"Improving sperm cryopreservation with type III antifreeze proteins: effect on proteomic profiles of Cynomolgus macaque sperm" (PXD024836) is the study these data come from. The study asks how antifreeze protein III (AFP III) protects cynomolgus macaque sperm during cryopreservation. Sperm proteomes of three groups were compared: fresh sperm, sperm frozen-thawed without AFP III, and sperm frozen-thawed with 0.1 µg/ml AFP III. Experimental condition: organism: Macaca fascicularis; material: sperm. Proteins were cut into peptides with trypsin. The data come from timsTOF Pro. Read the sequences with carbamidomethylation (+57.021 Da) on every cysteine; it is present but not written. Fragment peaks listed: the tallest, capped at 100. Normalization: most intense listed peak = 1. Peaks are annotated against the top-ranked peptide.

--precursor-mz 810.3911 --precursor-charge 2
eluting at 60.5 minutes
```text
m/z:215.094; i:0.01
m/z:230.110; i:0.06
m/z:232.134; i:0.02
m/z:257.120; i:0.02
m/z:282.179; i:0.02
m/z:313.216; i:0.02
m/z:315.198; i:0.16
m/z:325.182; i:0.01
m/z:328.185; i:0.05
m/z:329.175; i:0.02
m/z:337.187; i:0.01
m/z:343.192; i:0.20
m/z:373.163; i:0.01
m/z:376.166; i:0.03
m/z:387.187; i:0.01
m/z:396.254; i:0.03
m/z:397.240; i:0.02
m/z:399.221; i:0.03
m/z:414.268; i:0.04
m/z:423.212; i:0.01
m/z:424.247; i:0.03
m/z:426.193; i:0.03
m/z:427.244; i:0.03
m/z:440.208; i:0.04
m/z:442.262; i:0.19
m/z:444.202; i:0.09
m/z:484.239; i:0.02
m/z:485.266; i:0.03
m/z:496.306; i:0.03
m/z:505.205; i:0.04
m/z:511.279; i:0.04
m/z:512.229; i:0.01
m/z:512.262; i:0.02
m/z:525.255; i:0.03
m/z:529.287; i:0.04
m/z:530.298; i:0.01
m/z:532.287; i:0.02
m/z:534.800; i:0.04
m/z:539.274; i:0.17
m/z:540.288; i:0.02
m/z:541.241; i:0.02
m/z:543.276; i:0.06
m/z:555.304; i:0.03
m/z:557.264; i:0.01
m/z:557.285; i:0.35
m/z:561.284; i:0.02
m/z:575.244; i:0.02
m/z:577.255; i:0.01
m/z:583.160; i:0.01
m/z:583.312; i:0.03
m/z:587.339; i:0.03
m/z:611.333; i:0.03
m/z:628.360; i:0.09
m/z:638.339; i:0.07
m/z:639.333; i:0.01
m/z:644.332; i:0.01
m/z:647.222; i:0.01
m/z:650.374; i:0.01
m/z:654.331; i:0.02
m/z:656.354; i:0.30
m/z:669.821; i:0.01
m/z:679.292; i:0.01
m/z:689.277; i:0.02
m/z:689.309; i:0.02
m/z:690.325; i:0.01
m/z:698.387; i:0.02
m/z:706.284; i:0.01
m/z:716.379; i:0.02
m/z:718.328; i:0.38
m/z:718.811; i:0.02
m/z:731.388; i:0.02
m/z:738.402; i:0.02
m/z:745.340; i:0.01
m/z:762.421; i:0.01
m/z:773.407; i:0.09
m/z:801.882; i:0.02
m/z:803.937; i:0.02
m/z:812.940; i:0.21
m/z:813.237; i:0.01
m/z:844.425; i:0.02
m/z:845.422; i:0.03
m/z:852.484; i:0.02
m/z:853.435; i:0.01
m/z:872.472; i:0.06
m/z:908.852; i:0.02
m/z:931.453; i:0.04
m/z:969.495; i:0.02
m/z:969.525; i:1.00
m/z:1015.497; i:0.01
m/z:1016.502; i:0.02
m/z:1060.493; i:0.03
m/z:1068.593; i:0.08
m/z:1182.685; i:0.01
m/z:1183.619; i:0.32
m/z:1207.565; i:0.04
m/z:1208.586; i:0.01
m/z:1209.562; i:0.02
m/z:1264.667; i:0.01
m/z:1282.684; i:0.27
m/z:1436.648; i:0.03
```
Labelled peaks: 257.120 (y2 +TH) | 484.239 (y4 +QV) | 583.312 (y5 +V) | 844.425 (y7 +NF) | 931.453 (y8 +S) | 1060.493 (y9 +E) | 1207.565 (y10 +F) | 718.328 (y12++ +PM) | 282.179 (b3 +ALP) | 801.882 (parent-NH3++)
Hits:
1. ALPMFESNFVQVTH | 85%
Precursor error: -8.5 ppm | Explained intensity: 10% | Cleavages seen: 9 of 13 | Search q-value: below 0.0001 | Neutral mass: 1618.768 Da